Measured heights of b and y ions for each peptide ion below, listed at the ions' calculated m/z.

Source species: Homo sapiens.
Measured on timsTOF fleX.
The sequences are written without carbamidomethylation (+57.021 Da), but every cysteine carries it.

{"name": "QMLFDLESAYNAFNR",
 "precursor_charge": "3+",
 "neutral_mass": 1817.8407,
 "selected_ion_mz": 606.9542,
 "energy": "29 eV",
 "peaks": [[260.106, 0.17, "b2"], [373.190, 0.34, "b3"], [392.690, 0.29, "y6++"], [428.209, 0.43, "y7++"], [436.230, 0.68, "y3"], [471.725, 0.35, "y8++"], [507.267, 0.61, "y4"], [592.788, 0.51, "y10++"], [621.310, 1.00, "y5"], [635.286, 0.34, "b5"], [748.370, 0.34, "b6"], [784.374, 0.47, "y6"], [855.411, 0.31, "y7"], [877.412, 0.21, "b7"], [942.443, 0.34, "y8"], [964.444, 0.21, "b8"], [1035.482, 0.26, "b9"], [1071.485, 0.18, "y9"]]}

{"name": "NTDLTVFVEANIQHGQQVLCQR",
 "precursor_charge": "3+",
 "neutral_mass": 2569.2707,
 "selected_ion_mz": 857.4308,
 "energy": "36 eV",
 "peaks": [[444.209, 0.97, "b4"], [545.257, 0.51, "b5"], [576.292, 0.64, "y4"], [644.325, 0.60, "b6"], [776.394, 0.91, "y13++"], [791.393, 0.61, "b7"], [840.915, 1.00, "y14++"], [890.450, 0.74, "y15++"], [890.462, 0.84, "b8"], [931.478, 0.47, "y7"], [963.984, 0.48, "y16++"], [988.499, 0.46, "y8"], [1013.518, 0.56, "y17++"], [1125.558, 0.11, "y9"], [1178.097, 0.88, "y20++"]]}

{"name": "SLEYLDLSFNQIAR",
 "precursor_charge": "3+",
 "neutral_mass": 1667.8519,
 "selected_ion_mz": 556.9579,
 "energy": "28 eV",
 "peaks": [[244.153, 0.43, "y4++"], [246.156, 0.23, "y2"], [301.174, 0.23, "y5++"], [330.166, 0.24, "b3"], [359.240, 0.20, "y3"], [374.709, 0.36, "y6++"], [418.225, 0.25, "y7++"], [474.767, 0.33, "y8++"], [487.299, 0.15, "y4"], [493.229, 0.30, "b4"], [601.342, 0.64, "y5"], [606.313, 0.20, "b5"], [670.354, 0.33, "y11++"], [721.340, 0.53, "b6"], [734.875, 0.18, "y12++"], [748.410, 0.84, "y6"], [791.417, 0.22, "y13++"], [834.424, 0.33, "b7"], [835.442, 1.00, "y7"], [921.456, 0.12, "b8"], [948.526, 0.18, "y8"], [1063.553, 0.33, "y9"], [1176.637, 0.08, "y10"], [1182.568, 0.22, "b10"], [1310.626, 0.07, "b11"]]}

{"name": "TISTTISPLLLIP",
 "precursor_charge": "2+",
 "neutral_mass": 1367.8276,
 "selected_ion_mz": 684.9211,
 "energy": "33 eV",
 "peaks": [[403.219, 0.23, "b4"], [504.266, 0.41, "b5"], [568.407, 0.26, "y5"], [617.350, 0.10, "b6"], [665.460, 1.00, "y6"], [704.383, 0.99, "b7"], [801.435, 0.51, "b8"], [914.519, 0.51, "b9"], [1027.603, 0.47, "b10"], [1140.688, 0.22, "b11"], [1253.771, 0.60, "b12"]]}

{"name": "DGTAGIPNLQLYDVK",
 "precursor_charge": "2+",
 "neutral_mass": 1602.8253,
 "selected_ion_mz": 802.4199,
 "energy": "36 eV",
 "peaks": [[345.140, 0.17, "b4"], [361.208, 0.24, "y3"], [402.162, 0.45, "b5"], [515.246, 0.95, "b6"], [524.271, 0.30, "y4"], [612.299, 0.35, "b7"], [637.356, 0.39, "y5"], [726.342, 0.43, "b8"], [765.414, 0.24, "y6"], [839.426, 0.41, "b9"], [878.498, 0.27, "y7"], [967.484, 0.71, "b10"], [992.541, 0.12, "y8"], [1089.594, 1.00, "y9"], [1202.678, 0.44, "y10"], [1243.632, 0.35, "b12"], [1259.699, 0.27, "y11"]]}

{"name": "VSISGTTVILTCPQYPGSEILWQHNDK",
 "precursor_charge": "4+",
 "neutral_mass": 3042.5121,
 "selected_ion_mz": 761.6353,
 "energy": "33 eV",
 "peaks": [[300.192, 0.23, "b3"], [376.183, 0.41, "y3"], [387.224, 0.54, "b4"], [513.242, 0.25, "y4"], [527.277, 0.36, "y8++"], [545.293, 0.15, "b6"], [591.799, 0.42, "y9++"], [641.300, 0.51, "y5"], [646.341, 0.38, "b7"], [663.826, 0.47, "y11++"], [712.352, 0.84, "y12++"], [745.409, 0.20, "b8"], [793.884, 0.50, "y13++"], [827.379, 0.18, "y6"], [857.913, 0.35, "y14++"], [858.493, 0.13, "b9"], [906.439, 1.00, "y15++"], [940.464, 0.47, "y7"], [971.577, 0.16, "b10"], [986.455, 0.31, "y16++"], [1036.978, 0.37, "y17++"], [1072.625, 0.06, "b11"], [1093.520, 0.42, "y18++"], [1150.062, 0.64, "y19++"], [1232.656, 0.20, "b12"], [1326.644, 0.30, "y11"], [1423.696, 0.26, "y12"]]}

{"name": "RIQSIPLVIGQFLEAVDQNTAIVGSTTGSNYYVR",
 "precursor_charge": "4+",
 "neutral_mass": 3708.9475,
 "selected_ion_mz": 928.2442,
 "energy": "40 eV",
 "peaks": [[454.290, 0.68, "b8++"], [510.832, 0.43, "b9++"], [539.343, 0.56, "b10++"], [598.367, 0.31, "b5"], [600.314, 0.19, "y4"], [602.783, 0.59, "y11++"], [603.372, 0.49, "b11++"], [676.906, 1.00, "b12++"], [714.357, 0.36, "y5"], [733.448, 0.40, "b13++"], [797.969, 0.46, "b14++"], [801.389, 0.47, "y6"], [808.504, 0.25, "b7"], [833.488, 0.56, "b15++"], [858.410, 0.31, "y7"], [883.022, 0.55, "b16++"], [907.572, 0.64, "b8"], [959.458, 0.25, "y8"], [973.466, 0.14, "y18++"], [1020.656, 0.57, "b9"], [1060.506, 0.64, "y9"], [1123.040, 0.07, "y21++"], [1147.538, 0.35, "y10"], [1179.582, 0.45, "y22++"], [1204.171, 0.77, "b22++"], [1204.559, 0.24, "y11"], [1205.736, 0.93, "b11"], [1303.628, 0.19, "y12"], [1352.805, 0.10, "b12"], [1416.712, 0.35, "y13"]]}